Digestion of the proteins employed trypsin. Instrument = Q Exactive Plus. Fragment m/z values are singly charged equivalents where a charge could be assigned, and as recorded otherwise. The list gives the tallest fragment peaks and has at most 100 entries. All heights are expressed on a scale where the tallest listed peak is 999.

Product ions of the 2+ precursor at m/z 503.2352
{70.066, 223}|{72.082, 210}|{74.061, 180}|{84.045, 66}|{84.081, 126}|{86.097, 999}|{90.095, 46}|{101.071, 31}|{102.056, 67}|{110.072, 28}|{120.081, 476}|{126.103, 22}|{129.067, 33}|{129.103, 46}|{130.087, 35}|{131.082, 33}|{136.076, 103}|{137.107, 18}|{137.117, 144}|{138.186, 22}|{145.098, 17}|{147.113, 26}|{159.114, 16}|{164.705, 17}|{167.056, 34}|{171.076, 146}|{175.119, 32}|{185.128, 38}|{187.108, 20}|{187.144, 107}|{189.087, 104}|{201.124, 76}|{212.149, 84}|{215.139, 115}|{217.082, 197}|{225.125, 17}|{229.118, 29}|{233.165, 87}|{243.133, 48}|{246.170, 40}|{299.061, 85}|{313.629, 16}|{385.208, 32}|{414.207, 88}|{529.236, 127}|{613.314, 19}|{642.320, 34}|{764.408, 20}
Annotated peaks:
ion	m/z
immonium L/I	86.097
immonium F	120.081
b(2)	217.082
a(1)	74.061
y(1)-H2O	137.117
y(5)	529.236
a(2)	189.087
y(4)	414.207
y(2)	212.149
internal-ID-CO	201.124
y(6)	642.320
internal-ID	229.118
Matches:
- TDFIDSDGK(+8) (medium)
Neutral mass: 1004.456 Da